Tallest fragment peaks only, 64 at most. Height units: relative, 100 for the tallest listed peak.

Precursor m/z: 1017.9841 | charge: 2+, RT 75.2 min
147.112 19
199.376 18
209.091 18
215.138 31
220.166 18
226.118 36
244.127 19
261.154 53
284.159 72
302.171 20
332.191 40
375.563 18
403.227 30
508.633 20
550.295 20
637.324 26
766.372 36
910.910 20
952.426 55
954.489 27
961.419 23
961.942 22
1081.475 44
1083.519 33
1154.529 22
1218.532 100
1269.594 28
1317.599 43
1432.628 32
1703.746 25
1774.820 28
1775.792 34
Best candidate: ITSLSTDVHEADESFAANK, confident
Molecular formula: C86H135N23O34 | Mass error: -0.3 ppm | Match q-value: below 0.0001 | From protein: DUF4097 domain-containing protein (BATR1942_15440, A0ABM5M1I2) | Taxon: Bacillus atrophaeus
Fragment matches: 147.112 [y1], 261.154 [y2], 332.191 [y3], 403.227 [y4], 550.295 [y5], 637.324 [y6], 766.372 [y7], 952.426 [y9], 1081.475 [y10], 1218.532 [y11], 1317.599 [y12], 1432.628 [y13], 910.910 [y17²⁺], 961.419 [y18²⁺], 215.138 [b2], 302.171 [b3], 954.489 [b9], 1083.519 [b10], 1269.594 [b12], 1703.746 [b16], 1774.820 [b17], 244.127 [y2-NH3], 284.159 [b3-H2O]

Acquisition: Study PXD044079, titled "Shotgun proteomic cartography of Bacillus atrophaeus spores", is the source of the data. Sample source (organism): Bacillus atrophaeus ATCC 9372. The sample was digested using trypsin. What were the spectra measured on? Q Exactive HF.